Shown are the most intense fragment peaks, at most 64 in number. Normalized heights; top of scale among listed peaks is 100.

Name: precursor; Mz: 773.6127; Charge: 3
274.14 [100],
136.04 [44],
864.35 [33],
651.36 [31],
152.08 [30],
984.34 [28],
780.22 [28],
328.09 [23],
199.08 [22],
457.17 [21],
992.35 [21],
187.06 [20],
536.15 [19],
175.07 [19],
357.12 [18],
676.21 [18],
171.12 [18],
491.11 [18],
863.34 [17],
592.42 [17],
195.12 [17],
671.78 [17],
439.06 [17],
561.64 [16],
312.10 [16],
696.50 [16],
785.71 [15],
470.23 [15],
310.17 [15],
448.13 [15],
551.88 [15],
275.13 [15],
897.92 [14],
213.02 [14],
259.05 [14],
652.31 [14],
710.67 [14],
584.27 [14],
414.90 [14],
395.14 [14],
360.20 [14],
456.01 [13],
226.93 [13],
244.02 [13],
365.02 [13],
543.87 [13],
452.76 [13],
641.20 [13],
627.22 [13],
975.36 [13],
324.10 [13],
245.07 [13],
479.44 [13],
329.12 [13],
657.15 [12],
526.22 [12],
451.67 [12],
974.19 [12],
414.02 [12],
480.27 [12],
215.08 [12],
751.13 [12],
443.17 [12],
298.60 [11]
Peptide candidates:
#1 TPEELDDS[Phospho]DFET[Phospho]EDFDVR: 98%
Error: -1.1 ppm; Backbone bonds with an ion: 8 of 17; Protein: Catenin alpha-1 (Ctnna1, P26231); Location: 634-651
Peaks accounted for:
175.07  y1
274.14  y2
536.15  y4
651.36  y5
780.22  y6
199.08  b2
328.09  b3
457.17  b4
863.34  y7-H3PO4
992.35  y8-H3PO4
984.34  b9-H3PO4
785.71  b13-H3PO4(2+)
652.31  y5 isotope

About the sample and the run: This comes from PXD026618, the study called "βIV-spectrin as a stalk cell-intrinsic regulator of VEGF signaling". The sample derives from Mus musculus. Experimental condition: material: endothelial cells; extract: phosphopeptide enrichment, TiO2. Note that the instrument was Orbitrap Fusion Lumos. Low-resolution MS/MS; allow 0.5 m/z on fragment masses.